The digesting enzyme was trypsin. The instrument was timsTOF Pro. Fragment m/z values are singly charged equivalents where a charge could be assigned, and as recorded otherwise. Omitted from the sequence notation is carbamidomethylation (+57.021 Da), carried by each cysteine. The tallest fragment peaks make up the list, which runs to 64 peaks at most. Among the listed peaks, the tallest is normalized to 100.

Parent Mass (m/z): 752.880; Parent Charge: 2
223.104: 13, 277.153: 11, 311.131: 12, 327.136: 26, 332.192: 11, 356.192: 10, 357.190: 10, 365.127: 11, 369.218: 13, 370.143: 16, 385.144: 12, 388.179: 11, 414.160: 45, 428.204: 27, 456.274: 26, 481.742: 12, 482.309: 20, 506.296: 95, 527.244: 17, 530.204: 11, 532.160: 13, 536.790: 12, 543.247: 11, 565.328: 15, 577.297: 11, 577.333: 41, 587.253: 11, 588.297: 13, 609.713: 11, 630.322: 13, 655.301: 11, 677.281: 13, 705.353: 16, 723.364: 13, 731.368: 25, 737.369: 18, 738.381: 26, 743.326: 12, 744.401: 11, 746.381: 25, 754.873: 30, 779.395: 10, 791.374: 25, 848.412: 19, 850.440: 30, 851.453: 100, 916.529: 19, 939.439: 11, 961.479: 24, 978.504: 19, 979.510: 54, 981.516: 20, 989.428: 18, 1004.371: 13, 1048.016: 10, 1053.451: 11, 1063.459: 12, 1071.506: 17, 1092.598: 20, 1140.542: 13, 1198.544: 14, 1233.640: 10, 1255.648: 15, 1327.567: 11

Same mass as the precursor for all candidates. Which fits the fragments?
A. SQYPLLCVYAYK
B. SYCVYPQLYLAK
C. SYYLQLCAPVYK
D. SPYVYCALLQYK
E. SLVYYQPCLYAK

C fits best. b and y ions matched to peaks: 1 for A, 0 for B, 8 for C, 0 for D and 0 for E.

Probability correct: 99%
Explained peaks:
mz,ion
223.10,a2
414.16,b3
506.30,y4
527.24,b4
577.33,y5
655.30,b5
737.37,y6
850.44,y7
961.48,y8-17
978.50,y8